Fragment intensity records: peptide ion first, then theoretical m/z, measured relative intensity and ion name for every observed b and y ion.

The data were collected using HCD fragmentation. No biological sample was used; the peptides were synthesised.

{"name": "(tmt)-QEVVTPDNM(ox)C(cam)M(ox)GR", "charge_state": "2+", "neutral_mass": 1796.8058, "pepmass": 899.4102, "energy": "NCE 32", "ms2": [[175.119, 10, "y1"], [232.140, 8, "y2"], [358.229, 61, "b1"], [379.176, 3, "y3"], [487.271, 90, "b2"], [539.206, 4, "y4"], [586.340, 86, "b3"], [685.408, 97, "b4"], [786.456, 100, "b5"], [800.285, 31, "y6"], [998.536, 82, "b7"], [1012.365, 19, "y8"], [1112.578, 8, "b8"], [1113.412, 13, "y9"], [1212.481, 12, "y10"], [1259.614, 4, "b9"], [1311.549, 7, "y11"], [1419.645, 3, "b10"], [1440.592, 11, "y12"], [1623.701, 2, "b12"]]}

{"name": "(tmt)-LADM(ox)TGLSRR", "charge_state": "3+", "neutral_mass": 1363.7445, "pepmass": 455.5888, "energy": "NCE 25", "ms2": [[166.114, 3, "y2 2+"], [175.119, 25, "y1"], [209.630, 2, "y3 2+"], [266.172, 3, "y4 2+"], [294.682, 13, "y5 2+"], [343.254, 3, "b1"], [345.206, 5, "y6 2+"], [414.291, 6, "b2"], [418.252, 7, "y3"], [418.724, 100, "y7 2+"], [511.756, 4, "y9 2+"], [529.318, 95, "b3"], [531.336, 3, "y4"], [588.358, 4, "y5"], [595.824, 25, "b9 2+"], [676.354, 6, "b4"], [689.405, 3, "y6"], [777.401, 2, "b5"], [834.423, 4, "b6"]]}

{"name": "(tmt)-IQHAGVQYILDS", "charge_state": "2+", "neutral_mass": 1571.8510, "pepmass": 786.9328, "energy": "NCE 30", "ms2": [[221.077, 2, "y2"], [334.161, 2, "y3"], [343.254, 2, "b1"], [418.253, 16, "b6 2+"], [471.313, 14, "b2"], [482.282, 100, "b7 2+"], [563.814, 89, "b8 2+"], [608.372, 8, "b3"], [620.356, 21, "b9 2+"], [676.898, 3, "b10 2+"], [679.409, 6, "b4"], [734.411, 6, "b11 2+"], [736.430, 5, "b5"], [835.499, 9, "b6"], [963.557, 6, "b7"], [1126.621, 3, "b8"], [1239.705, 1, "b9"]]}

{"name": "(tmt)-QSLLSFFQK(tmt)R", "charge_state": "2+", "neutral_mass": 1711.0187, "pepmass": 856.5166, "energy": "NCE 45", "ms2": [[175.119, 64, "y1"], [358.229, 100, "b1"], [445.261, 88, "b2"], [532.377, 19, "y2"], [558.345, 63, "b3"], [671.429, 44, "b4"], [758.461, 21, "b5"], [807.504, 15, "y4"], [905.529, 20, "b6"], [1041.604, 15, "y6"], [1354.804, 20, "y9"]]}

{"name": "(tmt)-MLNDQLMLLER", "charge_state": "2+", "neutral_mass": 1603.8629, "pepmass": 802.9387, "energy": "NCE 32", "ms2": [[175.119, 90, "y1"], [304.162, 7, "y2"], [361.211, 63, "b1"], [417.246, 7, "y3"], [474.295, 25, "b2"], [530.330, 11, "y4"], [588.338, 17, "b3"], [661.370, 12, "y5"], [703.365, 99, "b4"], [774.454, 65, "y6"], [831.423, 42, "b5"], [902.513, 100, "y7"], [944.507, 50, "b6"], [1017.540, 14, "y8"], [1075.548, 61, "b7"], [1131.583, 42, "y9"], [1188.632, 34, "b8"], [1244.667, 57, "y10"], [1301.716, 16, "b9"], [1430.758, 31, "b10"]]}

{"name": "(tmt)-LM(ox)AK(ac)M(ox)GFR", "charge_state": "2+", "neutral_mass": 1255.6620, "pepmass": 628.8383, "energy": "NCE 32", "ms2": [[175.119, 96, "y1"], [322.187, 9, "y2"], [343.254, 100, "b1"], [366.220, 20, "b4 2+"], [379.209, 30, "y3"], [439.737, 20, "b5 2+"], [468.248, 13, "b6 2+"], [490.290, 21, "b2"], [561.327, 21, "b3"], [696.350, 7, "y5"], [731.432, 40, "b4"], [767.387, 24, "y6"], [878.468, 15, "b5"], [914.422, 12, "y7"], [935.489, 15, "b6"], [1082.558, 13, "b7"]]}

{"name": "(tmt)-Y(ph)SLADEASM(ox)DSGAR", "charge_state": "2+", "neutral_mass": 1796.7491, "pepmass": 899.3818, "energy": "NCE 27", "ms2": [[175.119, 14, "y1"], [246.156, 2, "y2"], [303.178, 5, "y3"], [390.210, 70, "y4"], [473.200, 11, "b1"], [505.237, 5, "y5"], [560.232, 6, "b2"], [652.272, 3, "y6"], [673.316, 9, "b3"], [739.304, 6, "y7"], [744.353, 12, "b4"], [810.341, 11, "y8"], [859.380, 100, "b5"], [939.384, 35, "y9"], [988.423, 14, "b6"], [1054.411, 6, "y10"], [1059.460, 8, "b7"], [1125.448, 6, "y11"], [1325.564, 4, "y13"], [1408.554, 22, "b10"], [1623.645, 3, "b13"]]}

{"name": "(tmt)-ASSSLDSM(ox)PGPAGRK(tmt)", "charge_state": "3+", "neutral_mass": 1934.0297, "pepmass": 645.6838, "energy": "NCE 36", "ms2": [[301.207, 18, "b1"], [376.276, 25, "y1"], [379.248, 7, "y5 2+"], [388.239, 7, "b2"], [456.285, 58, "y7 2+"], [475.271, 7, "b3"], [562.303, 22, "b4"], [573.319, 51, "y9 2+"], [675.387, 13, "b5"], [687.374, 4, "y11 2+"], [774.406, 5, "y13 2+"], [780.388, 4, "b14 2+"], [790.414, 100, "b6"], [814.510, 5, "y6"], [817.922, 7, "y14 2+"], [877.446, 25, "b7"], [911.562, 36, "y7"], [1024.482, 9, "b8"]]}

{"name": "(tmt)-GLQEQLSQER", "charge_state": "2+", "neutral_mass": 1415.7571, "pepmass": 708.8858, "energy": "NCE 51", "ms2": [[175.119, 89, "y1"], [287.192, 100, "b1"], [304.162, 10, "y2"], [400.276, 99, "b2"], [432.220, 5, "y3"], [519.252, 9, "y4"], [528.334, 89, "b3"], [632.336, 5, "y5"], [657.377, 50, "b4"], [760.395, 3, "y6"], [785.435, 19, "b5"], [889.437, 2, "y7"], [898.520, 2, "b6"]]}

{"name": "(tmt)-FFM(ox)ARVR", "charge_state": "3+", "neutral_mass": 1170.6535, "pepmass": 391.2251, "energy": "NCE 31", "ms2": [[175.119, 55, "y1"], [215.648, 4, "y3 2+"], [251.166, 24, "y4 2+"], [274.187, 29, "y2"], [324.684, 1, "y5 2+"], [377.239, 100, "b1"], [398.218, 4, "y6 2+"], [430.288, 2, "y3"], [449.744, 10, "b5 2+"], [499.278, 3, "b6 2+"], [501.326, 4, "y4"], [524.307, 88, "b2"], [795.429, 2, "y6"]]}